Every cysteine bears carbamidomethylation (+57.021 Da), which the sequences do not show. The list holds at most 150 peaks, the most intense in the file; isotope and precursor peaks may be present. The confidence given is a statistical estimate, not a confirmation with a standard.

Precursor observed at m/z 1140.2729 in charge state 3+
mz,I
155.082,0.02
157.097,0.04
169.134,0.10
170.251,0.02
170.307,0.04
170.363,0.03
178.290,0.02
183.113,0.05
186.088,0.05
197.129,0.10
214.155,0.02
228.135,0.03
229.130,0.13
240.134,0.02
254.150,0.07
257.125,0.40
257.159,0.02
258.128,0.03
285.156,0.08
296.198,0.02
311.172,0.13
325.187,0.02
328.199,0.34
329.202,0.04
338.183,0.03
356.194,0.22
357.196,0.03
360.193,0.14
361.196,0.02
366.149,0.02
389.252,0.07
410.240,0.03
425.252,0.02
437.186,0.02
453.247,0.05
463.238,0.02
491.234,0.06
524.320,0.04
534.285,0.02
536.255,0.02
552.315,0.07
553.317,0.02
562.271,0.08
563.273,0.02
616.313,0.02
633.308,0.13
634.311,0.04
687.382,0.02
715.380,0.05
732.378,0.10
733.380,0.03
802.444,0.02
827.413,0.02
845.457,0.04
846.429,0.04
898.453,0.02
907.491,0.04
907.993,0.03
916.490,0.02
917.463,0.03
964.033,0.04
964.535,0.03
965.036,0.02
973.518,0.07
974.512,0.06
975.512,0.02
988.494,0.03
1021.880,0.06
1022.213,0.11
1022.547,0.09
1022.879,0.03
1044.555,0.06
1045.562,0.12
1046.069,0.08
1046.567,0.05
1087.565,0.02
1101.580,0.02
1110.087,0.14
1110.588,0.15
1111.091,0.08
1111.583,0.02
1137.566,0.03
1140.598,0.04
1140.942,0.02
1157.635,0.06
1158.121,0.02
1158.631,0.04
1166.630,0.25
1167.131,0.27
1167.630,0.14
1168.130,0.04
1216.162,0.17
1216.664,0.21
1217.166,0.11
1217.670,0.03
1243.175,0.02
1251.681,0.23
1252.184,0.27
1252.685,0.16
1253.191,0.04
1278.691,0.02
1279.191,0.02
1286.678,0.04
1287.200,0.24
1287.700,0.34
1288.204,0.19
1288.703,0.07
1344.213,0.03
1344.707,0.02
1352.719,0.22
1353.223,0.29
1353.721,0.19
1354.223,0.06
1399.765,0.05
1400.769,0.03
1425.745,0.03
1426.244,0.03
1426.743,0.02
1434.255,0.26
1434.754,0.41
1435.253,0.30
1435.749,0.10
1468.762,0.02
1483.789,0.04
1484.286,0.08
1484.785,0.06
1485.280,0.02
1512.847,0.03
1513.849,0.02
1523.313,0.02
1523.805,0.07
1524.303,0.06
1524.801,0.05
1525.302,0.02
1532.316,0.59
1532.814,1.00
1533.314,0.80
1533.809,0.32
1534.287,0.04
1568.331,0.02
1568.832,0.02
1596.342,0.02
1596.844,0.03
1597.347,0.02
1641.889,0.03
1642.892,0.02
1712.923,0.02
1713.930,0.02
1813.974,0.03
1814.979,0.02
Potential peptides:
1) VGAGAPVYMAAVLEYLTAEILELAGNAARDNKK | 0.99
Elemental formula: C152H248N40O47S
Error: +0.1 ppm
Explained intensity: 89%
Cleavages seen: 26 of 32
Observed mass: 3417.797 Da
Annotation:
| m/z | ion |
|---|---|
| 389.25 | y3 +NKK |
| 802.44 | y7 |
| 916.49 | y8 +N |
| 973.52 | y9 +G |
| 1044.56 | y10 +A |
| 1157.64 | y11 +L |
| 1286.68 | y12 +E |
| 1399.77 | y13 +L |
| 1512.85 | y14 +I |
| 1641.89 | y15 +E |
| 1712.92 | y16 +A |
| 1813.97 | y17 +T |
| 907.49 | y17^2 |
| 964.03 | y18^2 +L |
| 1045.56 | y19^2 +Y |
| 1110.09 | y20^2 +E |
| 1166.63 | y21^2 +L |
| 1216.16 | y22^2 +V |
| 1251.68 | y23^2 +A |
| 1287.20 | y24^2 +A |
| 1352.72 | y25^2 +M |
| 1434.26 | y26^2 +Y |
| 1483.79 | y27^2 +V |
| 1532.32 | y28^2 +P |
| 1596.34 | y30^2 +GA |
| 157.10 | b2 +VG |
| 228.14 | b3 +A |
| 285.16 | b4 +G |
| 356.19 | b5 +A |
| 453.25 | b6 +P |
| 552.32 | b7 +V |
| 715.38 | b8 +Y |
| 917.46 | b10 +MA |
| 988.49 | b11 +A |
| 1087.57 | b12 +V |
| 1101.58 | y20-17^2 |
| 1158.12 | y21-17^2 |
| 1243.18 | y23-17^2 |
| 1278.69 | y24-17^2 |
| 1344.21 | y25-17^2 |
| 1425.75 | y26-17^2 |
| 1523.31 | y28-18^2 |
| 1523.81 | y28-17^2 |
| 338.18 | b5-18 |
| 257.16 | a4 |
| 328.20 | a5 |
| 425.25 | a6 |
| 524.32 | a7 |
| 687.38 | a8 |
| 169.13 | int PV-28 |
| 186.09 | int NA |
| 197.13 | int PV |
| 257.13 | int NAA |
| 325.19 | int GAPV |
| 360.19 | int PVY |
| 366.15 | int YMA |
| 437.19 | int YMAA |
| 491.23 | int PVYM |
| 562.27 | int PVYMA |
| 633.31 | int PVYMAA |
| 258.13 | int NAA isotope |
| 329.20 | a5 isotope |
| 357.20 | b5 isotope |
| 361.20 | int PVY isotope |
| 553.32 | b7 isotope |
| 563.27 | int PVYMA isotope |
| 634.31 | int PVYMAA isotope |
| 907.99 | y17^2 isotope |
| 964.54 | y18^2 isotope |
| 965.04 | y18^2 2nd isotope |
| 1046.07 | y19^2 isotope |
| 1046.57 | y19^2 2nd isotope |
| 1110.59 | y20^2 isotope |
| 1111.09 | y20^2 2nd isotope |
| 1111.58 | y20^2 3rd isotope |
| 1158.63 | y21-17^2 isotope |
| 1167.13 | y21^2 isotope |
| 1167.63 | y21^2 2nd isotope |
| 1168.13 | y21^2 3rd isotope |
| 1216.66 | y22^2 isotope |
| 1217.17 | y22^2 2nd isotope |
| 1217.67 | y22^2 3rd isotope |
| 1252.18 | y23^2 isotope |
| 1252.69 | y23^2 2nd isotope |
| 1253.19 | y23^2 3rd isotope |
| 1279.19 | y24-17^2 isotope |
| 1287.70 | y24^2 isotope |
| 1288.20 | y24^2 2nd isotope |
| 1288.70 | y24^2 3rd isotope |
| 1344.71 | y25-17^2 isotope |
| 1353.22 | y25^2 isotope |
| 1353.72 | y25^2 2nd isotope |
| 1354.22 | y25^2 3rd isotope |
| 1400.77 | y13 isotope |
| 1426.24 | y26-17^2 isotope |
| 1426.74 | y26-17^2 2nd isotope |
| 1434.75 | y26^2 isotope |
| 1435.25 | y26^2 2nd isotope |
| 1435.75 | y26^2 3rd isotope |
| 1484.29 | y27^2 isotope |
| 1484.79 | y27^2 2nd isotope |
| 1485.28 | y27^2 3rd isotope |
| 1513.85 | y14 isotope |
| 1524.30 | y28-17^2 isotope |
| 1524.80 | y28-17^2 2nd isotope |
| 1525.30 | y28-17^2 3rd isotope |
| 1532.81 | y28^2 isotope |
| 1533.31 | y28^2 2nd isotope |
| 1533.81 | y28^2 3rd isotope |
| 1596.84 | y30^2 isotope |
| 1597.35 | y30^2 2nd isotope |
| 1642.89 | y15 isotope |
| 1713.93 | y16 isotope |
| 1814.98 | y17 isotope |

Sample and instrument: The origin of the sample is Mus musculus. Conditions of this sample: material: chromatoid body from testis; genotype: control (Smg6 floxed, Ngn3-Cre negative); extract: DDX4 immunoprecipitation (chromatoid body isolation). The digesting enzyme was trypsin. Setup: LTQ Orbitrap Elite, HCD.